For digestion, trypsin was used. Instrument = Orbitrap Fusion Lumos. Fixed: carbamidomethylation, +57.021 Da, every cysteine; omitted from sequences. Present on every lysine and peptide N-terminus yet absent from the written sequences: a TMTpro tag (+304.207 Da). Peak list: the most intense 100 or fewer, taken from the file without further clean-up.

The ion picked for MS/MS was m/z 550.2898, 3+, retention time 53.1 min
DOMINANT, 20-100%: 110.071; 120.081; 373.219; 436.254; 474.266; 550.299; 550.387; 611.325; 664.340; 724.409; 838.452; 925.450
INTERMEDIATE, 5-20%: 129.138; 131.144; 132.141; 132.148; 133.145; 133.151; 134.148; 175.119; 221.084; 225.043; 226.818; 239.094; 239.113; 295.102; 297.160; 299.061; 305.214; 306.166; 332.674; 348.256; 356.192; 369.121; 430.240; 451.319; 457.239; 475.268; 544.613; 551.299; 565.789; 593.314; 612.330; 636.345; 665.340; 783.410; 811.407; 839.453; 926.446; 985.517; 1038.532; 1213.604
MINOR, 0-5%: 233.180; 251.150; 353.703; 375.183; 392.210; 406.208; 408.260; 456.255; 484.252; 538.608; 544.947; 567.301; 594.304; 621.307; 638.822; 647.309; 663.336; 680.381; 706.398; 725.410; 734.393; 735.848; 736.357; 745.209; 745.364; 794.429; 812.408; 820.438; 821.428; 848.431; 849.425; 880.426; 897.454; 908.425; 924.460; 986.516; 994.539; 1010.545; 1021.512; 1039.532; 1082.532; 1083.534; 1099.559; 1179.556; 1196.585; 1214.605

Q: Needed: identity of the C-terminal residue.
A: R = arginine.

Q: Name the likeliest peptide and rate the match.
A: MNNFNLHTPTR
Est. probability: 99%

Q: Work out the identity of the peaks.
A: 175.119 -> y1, 373.219 -> y3, 474.266 -> y4, 611.325 -> y5, 306.166 -> y5++, 724.409 -> y6, 838.452 -> y7, 985.517 -> y8, 1099.559 -> y9, 1213.604 -> y10, 436.254 -> b1, 664.340 -> b3, 811.407 -> b4, 925.450 -> b5, 1038.532 -> b6, 638.822 -> b8++, 356.192 -> y3-NH3, 456.255 -> y4-H2O, 457.239 -> y4-NH3, 593.314 -> y5-H2O, 594.304 -> y5-NH3, 297.160 -> y5-H2O++, 706.398 -> y6-H2O, 353.703 -> y6-H2O++, 820.438 -> y7-H2O, 821.428 -> y7-NH3, 1082.532 -> y9-NH3, 1196.585 -> y10-NH3, 647.309 -> b3-NH3, 908.425 -> b5-NH3, 1021.512 -> b6-NH3, 408.260 -> a1, 636.345 -> a3, 783.410 -> a4, 897.454 -> a5, 1010.545 -> a6, 544.613 -> precursor-NH3+++, 239.113 -> internal HT, 251.150 -> internal LH, 110.071 -> imm. H, 120.081 -> imm. F, 305.214 -> cleaved tag, 129.138 -> tag reporter, 131.144 -> tag reporter, 132.141 -> tag reporter, 132.148 -> tag reporter, 133.145 -> tag reporter, 133.151 -> tag reporter, 134.148 -> tag reporter, 475.268 -> y4 M+1, 544.947 -> precursor-NH3+++ M+1, 612.330 -> y5 M+1, 665.340 -> b3 M+1, 725.410 -> y6 M+1, 812.408 -> b4 M+1, 839.453 -> y7 M+1, 926.446 -> b5 M+1, 986.516 -> y8 M+1, 1039.532 -> b6 M+1, 1083.534 -> y9-NH3 M+1, 1214.605 -> y10 M+1